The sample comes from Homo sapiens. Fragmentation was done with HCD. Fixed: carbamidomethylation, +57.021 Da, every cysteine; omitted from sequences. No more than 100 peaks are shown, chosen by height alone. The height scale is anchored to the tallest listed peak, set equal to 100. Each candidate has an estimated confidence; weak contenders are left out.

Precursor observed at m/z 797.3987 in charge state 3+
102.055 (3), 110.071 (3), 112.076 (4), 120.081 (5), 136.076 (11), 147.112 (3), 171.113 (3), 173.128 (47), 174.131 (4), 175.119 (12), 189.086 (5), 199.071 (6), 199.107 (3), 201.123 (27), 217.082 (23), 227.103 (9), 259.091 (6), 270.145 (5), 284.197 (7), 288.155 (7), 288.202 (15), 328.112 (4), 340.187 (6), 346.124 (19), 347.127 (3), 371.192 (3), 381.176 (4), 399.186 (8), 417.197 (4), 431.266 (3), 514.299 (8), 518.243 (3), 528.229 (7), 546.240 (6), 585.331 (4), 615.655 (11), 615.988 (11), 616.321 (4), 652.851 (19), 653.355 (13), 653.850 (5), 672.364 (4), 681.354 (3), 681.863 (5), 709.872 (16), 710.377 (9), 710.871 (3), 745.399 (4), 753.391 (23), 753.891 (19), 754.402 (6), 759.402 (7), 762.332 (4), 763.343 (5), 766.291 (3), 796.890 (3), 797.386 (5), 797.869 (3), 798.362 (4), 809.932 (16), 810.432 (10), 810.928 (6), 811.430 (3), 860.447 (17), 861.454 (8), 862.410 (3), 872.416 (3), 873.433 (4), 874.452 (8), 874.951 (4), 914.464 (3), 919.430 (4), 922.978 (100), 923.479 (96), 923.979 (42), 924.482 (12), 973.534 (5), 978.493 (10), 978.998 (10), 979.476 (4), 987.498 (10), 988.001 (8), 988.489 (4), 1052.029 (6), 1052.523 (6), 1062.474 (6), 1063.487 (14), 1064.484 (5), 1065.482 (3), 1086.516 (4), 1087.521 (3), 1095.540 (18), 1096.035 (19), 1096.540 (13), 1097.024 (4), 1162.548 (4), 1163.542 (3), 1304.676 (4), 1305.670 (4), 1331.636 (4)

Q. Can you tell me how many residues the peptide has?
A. It contains 23 residues.

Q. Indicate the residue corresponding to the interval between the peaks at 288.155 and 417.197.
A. The gap equals 129.042 and corresponds to glutamate (E), which has a residue mass of 129.043.

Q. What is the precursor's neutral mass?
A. 2389.174 Da. Working: subtract the proton mass 1.00728 from the m/z, then multiply by 3.

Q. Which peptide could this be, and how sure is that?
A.
- SLSEEPELSGGPPHITSSAPELR - confident, 99%

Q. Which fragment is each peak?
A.
175.119: y1
288.202: y2
514.299: y4
585.331: y5
672.364: y6
759.402: y7
860.447: y8
973.534: y9
1304.676: y12
652.851: y12(2+)
681.354: y13(2+)
709.872: y14(2+)
753.391: y15(2+)
809.932: y16(2+)
874.452: y17(2+)
922.978: y18(2+)
987.498: y19(2+)
1052.029: y20(2+)
1095.540: y21(2+)
201.123: b2
288.155: b3
417.197: b4
546.240: b5
371.192: y7-H2O(2+)
914.464: y18-NH3(2+)
978.493: y19-H2O(2+)
1086.516: y21-H2O(2+)
270.145: b3-H2O
399.186: b4-H2O
528.229: b5-H2O
173.128: a2
518.243: a5
189.086: int. TS
199.071: int. SE-H2O
199.107: int. EP-CO
217.082: int. SE
227.103: int. EP
259.091: int. EE
328.112: int. SEE-H2O
340.187: int. PEL
346.124: int. SEE
102.055: imm E
110.071: imm H
174.131: a2+i
347.127: int. SEE+i
653.355: y12(2+)+i
710.377: y14(2+)+i
753.891: y15(2+)+i
810.432: y16(2+)+i
810.928: y16(2+)+2i
811.430: y16(2+)+3i
861.454: y8+i
874.951: y17(2+)+i
923.479: y18(2+)+i
923.979: y18(2+)+2i
924.482: y18(2+)+3i
978.998: y19-H2O(2+)+i
988.001: y19(2+)+i
1052.523: y20(2+)+i
1096.035: y21(2+)+i
1096.540: y21(2+)+2i
1305.670: y12+i

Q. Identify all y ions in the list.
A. y1, y2, y4, y5, y6, y7, y8, y9, y12, y13, y14, y15, y16, y17, y18, y19, y20 and y21.